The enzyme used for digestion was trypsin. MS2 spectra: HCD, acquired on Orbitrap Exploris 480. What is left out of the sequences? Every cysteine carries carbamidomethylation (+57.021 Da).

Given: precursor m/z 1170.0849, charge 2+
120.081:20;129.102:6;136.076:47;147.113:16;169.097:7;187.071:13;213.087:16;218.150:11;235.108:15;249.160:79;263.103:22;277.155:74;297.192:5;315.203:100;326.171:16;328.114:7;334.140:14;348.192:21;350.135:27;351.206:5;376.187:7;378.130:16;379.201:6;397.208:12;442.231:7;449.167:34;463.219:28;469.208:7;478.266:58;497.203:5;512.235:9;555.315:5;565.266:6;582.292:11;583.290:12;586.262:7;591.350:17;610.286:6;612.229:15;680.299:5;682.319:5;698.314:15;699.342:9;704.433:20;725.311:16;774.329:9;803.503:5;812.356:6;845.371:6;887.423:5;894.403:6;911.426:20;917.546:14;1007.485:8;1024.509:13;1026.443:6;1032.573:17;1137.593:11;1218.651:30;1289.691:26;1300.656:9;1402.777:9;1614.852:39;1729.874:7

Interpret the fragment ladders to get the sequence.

The neutral mass calculated from the precursor m/z 1170.0849 and charge 2+ is 2338.155 Da.

Stepping through the y ions from the C-terminus, beginning from water plus a proton (19.018):
y1 147.113: +128.095 = K
y2 218.150: +71.037 = A
y3 315.203: +97.053 = P
y4 478.266: +163.063 = Y
y5 591.350: +113.084 = L/I
y6 704.433: +113.083 = L/I
y7 803.503: +99.070 = V
y8 917.546: +114.043 = N
y9 1032.573: +115.027 = D
y10 1218.651: +186.078 = W
y11 1289.691: +71.040 = A
y12 1402.777: +113.086 = L/I
y14 1614.852: +212.075 = a gap (could be D + P, in either order)
y15 1729.874: +115.022 = D
Remaining mass between the last y ion and MH+: 609.29 = a gap, left open

b series read N-terminus first; origin at a proton (1.007):
b2 277.155: +276.148 = a gap (could be L/I + Y, in either order)
b3 348.192: +71.037 = A
b4 463.219: +115.027 = D
b5 610.286: +147.067 = F
b6 725.311: +115.025 = D

From these steps alone: [276.148]ADFD[212.075]LAWDNVLLYPAK. Each L may be isoleucine.

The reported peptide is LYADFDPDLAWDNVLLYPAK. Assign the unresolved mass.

276.148 Da is LY, whose residues add up to 276.147.
212.075 Da is PD, whose residues add up to 212.080.
The peptide's calculated mass is 2338.152 Da.

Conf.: near certain
Annotation: y1 147.113, y2 218.150, y3 315.203, y4 478.266, y5 591.350, y6 704.433, y7 803.503, y8 917.546, y9 1032.573, y10 1218.651, y11 1289.691, y12 1402.777, y14 1614.852, y15 1729.874, b2 277.155, b3 348.192, b4 463.219, b5 610.286, b6 725.311, y1-18 129.102, y3-18 297.192, a2 249.160, a5 582.292, internal PA 169.097, internal AD 187.071, internal DP 213.087, internal YA 235.108, internal DF 263.103, internal PDL 326.171, internal DPD 328.114, internal ADF 334.140, internal YAD 350.135, internal DFD 378.130, internal PDLA 397.208, internal DNVL 442.231, internal ADFD 449.167, internal YADF 497.203, internal PDLAW 583.290, internal PDLAWD 698.314, imm. F 120.081, imm. Y 136.076